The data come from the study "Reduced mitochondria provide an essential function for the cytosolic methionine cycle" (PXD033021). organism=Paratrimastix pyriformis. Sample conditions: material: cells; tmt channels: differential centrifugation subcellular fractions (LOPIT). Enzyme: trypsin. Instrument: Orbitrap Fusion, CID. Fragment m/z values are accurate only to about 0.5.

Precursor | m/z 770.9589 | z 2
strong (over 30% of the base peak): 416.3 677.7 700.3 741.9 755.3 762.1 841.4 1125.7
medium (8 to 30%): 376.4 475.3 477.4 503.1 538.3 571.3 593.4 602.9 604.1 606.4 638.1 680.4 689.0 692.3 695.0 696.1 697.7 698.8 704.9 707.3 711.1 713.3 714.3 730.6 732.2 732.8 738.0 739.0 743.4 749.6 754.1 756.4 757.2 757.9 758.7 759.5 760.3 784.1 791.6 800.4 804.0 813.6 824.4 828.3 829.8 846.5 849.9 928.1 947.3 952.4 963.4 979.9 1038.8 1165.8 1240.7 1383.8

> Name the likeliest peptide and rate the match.
#1 [+229.1629]-ADSPLQPQVK[+229.1629] 99%

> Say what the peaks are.
376.4  y1 +K[+229.1629]
700.3  y4 +PQV
828.3  y5 +Q
1038.8  y7 +PL
1125.7  y8 +S
1240.7  y9 +D
416.3  b2 +[+229.1629]-AD
503.1  b3 +S
713.3  b5 +PL
841.4  b6 +Q
1165.8  b9 +PQV
824.4  b6-NH3
475.3  y2 or a3
762.1  precursor-H2O²⁺
714.3  b5 iso1

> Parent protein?
Clu domain-containing protein (PAPYR_4620, A0ABQ8UJD3), residues 304 to 313.